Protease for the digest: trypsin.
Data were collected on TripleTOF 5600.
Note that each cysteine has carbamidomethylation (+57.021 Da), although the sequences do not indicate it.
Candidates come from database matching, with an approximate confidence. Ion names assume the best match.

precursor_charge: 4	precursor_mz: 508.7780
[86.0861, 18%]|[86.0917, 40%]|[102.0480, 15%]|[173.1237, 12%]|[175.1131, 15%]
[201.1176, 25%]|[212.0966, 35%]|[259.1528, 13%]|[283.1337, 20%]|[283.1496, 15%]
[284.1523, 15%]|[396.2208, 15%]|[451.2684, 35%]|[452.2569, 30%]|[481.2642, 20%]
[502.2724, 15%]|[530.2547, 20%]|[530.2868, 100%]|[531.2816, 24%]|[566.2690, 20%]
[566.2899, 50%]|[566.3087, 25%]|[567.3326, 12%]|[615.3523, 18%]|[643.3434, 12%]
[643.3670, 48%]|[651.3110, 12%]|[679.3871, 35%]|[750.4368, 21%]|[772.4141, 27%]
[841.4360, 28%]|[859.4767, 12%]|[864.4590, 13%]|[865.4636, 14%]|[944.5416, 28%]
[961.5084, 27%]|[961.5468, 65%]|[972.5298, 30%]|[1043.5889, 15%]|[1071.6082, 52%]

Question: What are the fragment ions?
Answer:
mz,ion
451.2684,y3+
566.2899,y4+
679.3871,y5+
864.4590,y7+
961.5084,y8+
481.2642,y8++
201.1176,b3++
530.2868,b4+
643.3670,b5+
772.4141,b6+
972.5298,b8+
1071.6082,b9+
841.4360,b7-H2O+
865.4636,y7+ iso1

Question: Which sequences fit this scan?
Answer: {"RFPELESLVPNALDYIR": "99%"}

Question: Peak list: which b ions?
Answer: b3, b4, b5, b6, b8 and b9.

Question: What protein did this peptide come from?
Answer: U4/U6 small nuclear ribonucleoprotein Prp31 (PRPF31, Q8WWY3), residues 121 to 137.

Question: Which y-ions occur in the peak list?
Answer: y3, y4, y5, y7 and y8.

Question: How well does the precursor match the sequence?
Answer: Calculated m/z 508.7770 implies an error of +2.0 ppm.